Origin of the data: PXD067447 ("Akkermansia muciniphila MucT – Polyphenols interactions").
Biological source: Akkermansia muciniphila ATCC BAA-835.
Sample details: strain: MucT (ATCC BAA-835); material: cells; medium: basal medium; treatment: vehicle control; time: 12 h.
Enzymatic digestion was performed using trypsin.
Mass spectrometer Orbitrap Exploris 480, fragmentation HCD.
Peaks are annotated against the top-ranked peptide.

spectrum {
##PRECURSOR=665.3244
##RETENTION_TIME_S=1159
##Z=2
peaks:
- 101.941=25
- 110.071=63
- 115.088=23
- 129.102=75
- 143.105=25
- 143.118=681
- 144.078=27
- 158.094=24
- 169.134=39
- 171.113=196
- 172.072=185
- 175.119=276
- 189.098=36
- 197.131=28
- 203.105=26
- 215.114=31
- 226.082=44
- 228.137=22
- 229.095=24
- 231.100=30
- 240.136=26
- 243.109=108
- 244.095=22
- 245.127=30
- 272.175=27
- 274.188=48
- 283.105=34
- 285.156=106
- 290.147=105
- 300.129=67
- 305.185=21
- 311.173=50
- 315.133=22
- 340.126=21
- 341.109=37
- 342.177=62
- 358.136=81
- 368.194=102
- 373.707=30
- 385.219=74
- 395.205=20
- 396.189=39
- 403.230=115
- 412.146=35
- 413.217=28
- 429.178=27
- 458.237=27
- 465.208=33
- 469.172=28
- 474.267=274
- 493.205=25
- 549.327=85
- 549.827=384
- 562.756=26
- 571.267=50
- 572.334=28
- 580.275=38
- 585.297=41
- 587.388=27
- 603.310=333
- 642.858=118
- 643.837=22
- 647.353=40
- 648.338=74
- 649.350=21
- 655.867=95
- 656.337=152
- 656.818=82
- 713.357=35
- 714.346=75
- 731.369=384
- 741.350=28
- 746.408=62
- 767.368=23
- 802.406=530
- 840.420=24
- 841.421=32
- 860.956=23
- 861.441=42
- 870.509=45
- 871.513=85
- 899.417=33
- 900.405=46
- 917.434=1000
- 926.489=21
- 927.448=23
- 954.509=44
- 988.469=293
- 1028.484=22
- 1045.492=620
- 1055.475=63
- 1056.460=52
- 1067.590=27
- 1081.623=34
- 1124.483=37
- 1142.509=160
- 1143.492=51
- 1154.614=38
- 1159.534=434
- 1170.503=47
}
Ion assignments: 143.118 (a2+) | 144.078 (internal NG-CO) | 158.094 (y1-NH3+) | 171.113 (b2+) | 172.072 (internal NG) | 175.119 (y1+) | 243.109 (internal NGA) | 244.095 (internal GAD) | 285.156 (b3+) | 290.147 (y2+) | 342.177 (b4+) | 358.136 (internal NGAD) | 385.219 (y3-H2O+) | 395.205 (b5-H2O+) | 396.189 (b5-NH3+) | 403.230 (y3+) | 413.217 (b5+) | 474.267 (y4+) | 571.267 (y11-H2O++) | 580.275 (y11++) | 585.297 (y5-H2O+) | 603.310 (y5+) | 713.357 (y6-H2O+) | 714.346 (y6-NH3+) | 731.369 (y6+) | 802.406 (y7+) | 899.417 (y8-H2O+) | 900.405 (y8-NH3+) | 917.434 (y8+) | 988.469 (y9+) | 1045.492 (y10+) | 1142.509 (y11-NH3+) | 1159.534 (y11+)
Possible peptides:
1. GINGADAQEALDR (confidence 0.99)
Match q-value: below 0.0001
From protein: Serine hydroxymethyltransferase (glyA, B2UM06)
Location: 470-482
Organism: Akkermansia muciniphila
Stretches of unproven order: G1-I2
Likely also present: TEARGPEVILSR/2 at m/z 664.37, with 231.100 (b2+) | 458.237 (b4+) | 587.388 (y5+) | 741.350 (b7+) | 840.420 (b8+) | 870.509 (y8+)